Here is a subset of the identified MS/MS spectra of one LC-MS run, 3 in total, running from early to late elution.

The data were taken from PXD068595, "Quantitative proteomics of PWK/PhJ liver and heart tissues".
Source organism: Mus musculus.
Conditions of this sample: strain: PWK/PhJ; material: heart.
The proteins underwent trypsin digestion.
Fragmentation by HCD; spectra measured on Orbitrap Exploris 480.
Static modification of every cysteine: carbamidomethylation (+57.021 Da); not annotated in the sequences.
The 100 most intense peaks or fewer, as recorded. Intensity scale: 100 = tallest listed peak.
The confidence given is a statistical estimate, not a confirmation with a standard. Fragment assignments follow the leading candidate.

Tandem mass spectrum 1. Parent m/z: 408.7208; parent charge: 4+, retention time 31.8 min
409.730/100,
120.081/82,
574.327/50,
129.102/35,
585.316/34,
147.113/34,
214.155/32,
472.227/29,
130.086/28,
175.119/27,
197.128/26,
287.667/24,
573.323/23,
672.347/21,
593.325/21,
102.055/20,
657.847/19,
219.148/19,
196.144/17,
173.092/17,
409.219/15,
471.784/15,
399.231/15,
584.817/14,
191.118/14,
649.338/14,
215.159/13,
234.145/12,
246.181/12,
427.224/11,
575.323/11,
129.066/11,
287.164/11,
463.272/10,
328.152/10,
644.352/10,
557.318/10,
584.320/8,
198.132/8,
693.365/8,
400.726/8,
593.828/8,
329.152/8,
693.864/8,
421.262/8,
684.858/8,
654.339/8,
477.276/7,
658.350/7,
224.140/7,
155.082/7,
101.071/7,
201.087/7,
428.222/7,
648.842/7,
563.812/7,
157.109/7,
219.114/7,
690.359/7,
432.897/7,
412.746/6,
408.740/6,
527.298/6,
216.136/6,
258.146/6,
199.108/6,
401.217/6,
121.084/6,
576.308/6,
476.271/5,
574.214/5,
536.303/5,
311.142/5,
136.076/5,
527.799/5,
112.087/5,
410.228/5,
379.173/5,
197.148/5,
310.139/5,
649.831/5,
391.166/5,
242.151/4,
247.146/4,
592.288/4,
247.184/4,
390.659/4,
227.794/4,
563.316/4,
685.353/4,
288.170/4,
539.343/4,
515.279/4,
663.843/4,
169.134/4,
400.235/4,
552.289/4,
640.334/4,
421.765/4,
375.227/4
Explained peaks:
imm F: 120.081
y1: 175.119
y10++: 593.325
imm E: 102.055
y11++: 657.847
a2: 219.148
y8++: 471.784
y10-NH3++: 584.817
y11-NH3++: 649.338
y8-NH3++: 463.272
y10-H2O++: 584.320
y12++: 693.365
y10++ M+1: 593.828
y12++ M+1: 693.864
y7++: 421.262
y12-NH3++: 684.858
y11++ M+1: 658.350
y11-H2O++: 648.842
y1-H2O: 157.109
y7-NH3++: 412.746
y9-H2O++: 527.298
internal GLS: 258.146
imm F M+1: 121.084
y9++: 536.303
y9-H2O++ M+1: 527.799
imm R-NH3: 112.087
b2: 247.146
y12-NH3++ M+1: 685.353
y7++ M+1: 421.765
Peptide matches: {"VFAENETGLSRPRR": 0.95}
Mass error: +0.1 ppm
Organism: Mus musculus

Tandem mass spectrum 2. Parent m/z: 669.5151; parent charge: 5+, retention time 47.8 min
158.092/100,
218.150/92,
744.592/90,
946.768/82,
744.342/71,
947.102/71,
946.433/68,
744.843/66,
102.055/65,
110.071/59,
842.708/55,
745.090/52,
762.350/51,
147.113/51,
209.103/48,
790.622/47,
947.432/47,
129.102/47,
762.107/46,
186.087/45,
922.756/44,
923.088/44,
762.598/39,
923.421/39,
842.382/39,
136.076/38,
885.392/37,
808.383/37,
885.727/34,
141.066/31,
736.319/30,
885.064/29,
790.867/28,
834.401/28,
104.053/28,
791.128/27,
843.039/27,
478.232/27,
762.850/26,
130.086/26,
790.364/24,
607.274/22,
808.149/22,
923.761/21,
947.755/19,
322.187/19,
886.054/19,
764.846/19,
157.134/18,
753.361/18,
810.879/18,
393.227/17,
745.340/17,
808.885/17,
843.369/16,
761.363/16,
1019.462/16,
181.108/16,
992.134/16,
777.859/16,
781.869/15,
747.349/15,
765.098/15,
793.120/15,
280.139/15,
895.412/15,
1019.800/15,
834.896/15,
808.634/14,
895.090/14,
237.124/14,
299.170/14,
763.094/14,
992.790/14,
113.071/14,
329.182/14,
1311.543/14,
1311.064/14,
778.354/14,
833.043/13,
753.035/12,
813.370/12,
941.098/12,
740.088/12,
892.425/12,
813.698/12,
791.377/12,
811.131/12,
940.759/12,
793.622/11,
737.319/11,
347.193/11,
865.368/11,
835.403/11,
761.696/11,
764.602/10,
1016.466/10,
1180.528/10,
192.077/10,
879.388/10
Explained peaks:
a2: 158.092
y2: 218.150
y23+++ M+1: 946.768
y23+++ M+2: 947.102
y23+++: 946.433
imm E: 102.055
imm H: 110.071
y20+++ M+1: 842.708
y1: 147.113
y23+++ M+3: 947.432
y1-H2O: 129.102
b2: 186.087
y22+++: 922.756
y22+++ M+1: 923.088
y22+++ M+2: 923.421
y20+++: 842.382
imm Y: 136.076
y21+++ M+1: 885.392
y21+++ M+2: 885.727
y6: 736.319
y21+++: 885.064
y13++: 834.401
imm M: 104.053
y20+++ M+2: 843.039
y4: 478.232
y1-NH3: 130.086
y5: 607.274
y22+++ M+3: 923.761
internal LAH: 322.187
y21+++ M+3: 886.054
internal ALAH: 393.227
y20+++ M+3: 843.369
y24+++: 992.134
y12++: 777.859
internal AHA: 280.139
b16++: 895.412
y13++ M+1: 834.896
b3: 299.170
y3-H2O: 329.182
y12++ M+1: 778.354
y19+++: 813.370
y19+++ M+1: 813.698
y6 M+1: 737.319
y3: 347.193
y7: 865.368
y13++ M+2: 835.403
Peptide matches: {"NALAHALQSSRHDCDLLREQYEEEMEAK": 0.99}
Mass error: +1.0 ppm
Organism: Mus musculus

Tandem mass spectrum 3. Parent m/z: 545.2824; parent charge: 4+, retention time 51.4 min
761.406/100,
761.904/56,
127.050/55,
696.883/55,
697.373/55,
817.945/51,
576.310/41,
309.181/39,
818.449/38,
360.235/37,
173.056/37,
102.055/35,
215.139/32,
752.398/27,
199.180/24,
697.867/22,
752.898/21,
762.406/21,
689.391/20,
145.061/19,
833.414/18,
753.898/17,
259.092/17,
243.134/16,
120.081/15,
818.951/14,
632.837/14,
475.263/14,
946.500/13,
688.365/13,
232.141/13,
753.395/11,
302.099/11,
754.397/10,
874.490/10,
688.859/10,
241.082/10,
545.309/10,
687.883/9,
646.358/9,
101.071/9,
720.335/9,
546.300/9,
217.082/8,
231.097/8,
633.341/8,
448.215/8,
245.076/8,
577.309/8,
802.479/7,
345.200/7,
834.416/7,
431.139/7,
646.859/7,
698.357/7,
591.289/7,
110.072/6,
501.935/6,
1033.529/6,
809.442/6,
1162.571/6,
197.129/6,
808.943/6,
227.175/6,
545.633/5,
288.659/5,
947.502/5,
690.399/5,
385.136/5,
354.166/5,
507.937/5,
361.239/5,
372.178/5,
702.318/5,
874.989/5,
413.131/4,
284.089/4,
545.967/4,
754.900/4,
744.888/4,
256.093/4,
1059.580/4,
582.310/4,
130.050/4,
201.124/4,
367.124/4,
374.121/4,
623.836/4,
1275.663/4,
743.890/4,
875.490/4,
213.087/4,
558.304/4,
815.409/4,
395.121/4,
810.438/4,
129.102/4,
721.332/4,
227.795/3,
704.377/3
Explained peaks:
y13++: 761.406
y13++ M+1: 761.904
y12++: 696.883
y14++: 817.945
y5: 576.310
y14++ M+1: 818.449
y3: 360.235
b2: 173.056
imm E: 102.055
internal LT: 215.139
y13-H2O++: 752.398
internal II-CO: 199.180
y13-H2O++ M+1: 752.898
y13++ M+2: 762.406
y6: 689.391
a2: 145.061
y13-H2O++ M+3: 753.898
internal EE: 259.092
internal EI: 243.134
imm F: 120.081
y14++ M+2: 818.951
y4: 475.263
y12-NH3++: 688.365
y13-H2O++ M+2: 753.395
b3: 302.099
y15++: 874.490
internal EE-H2O: 241.082
y12-H2O++: 687.883
y11++: 646.358
internal RFEI: 546.300
internal TD: 217.082
internal ET: 231.097
internal DE: 245.076
y5 M+1: 577.309
y7: 802.479
y6++: 345.200
b4: 431.139
y11++ M+1: 646.859
y14-H2O++ M+1: 809.442
internal LT-H2O: 197.129
y14-H2O++: 808.943
internal II: 227.175
y5++: 288.659
y6 M+1: 690.399
internal EEI-H2O: 354.166
y13+++: 507.937
y3 M+1: 361.239
internal EEI: 372.178
y15++ M+1: 874.989
b4-H2O: 413.131
b3-H2O: 284.089
internal DEE: 374.121
y15++ M+2: 875.490
internal ET-H2O: 213.087
y5-H2O: 558.304
y1-H2O: 129.102
Peptide matches: {"GDEEIIETGRFEILTDGRK": 0.99}
Mass error: +1.9 ppm
Organism: Mus musculus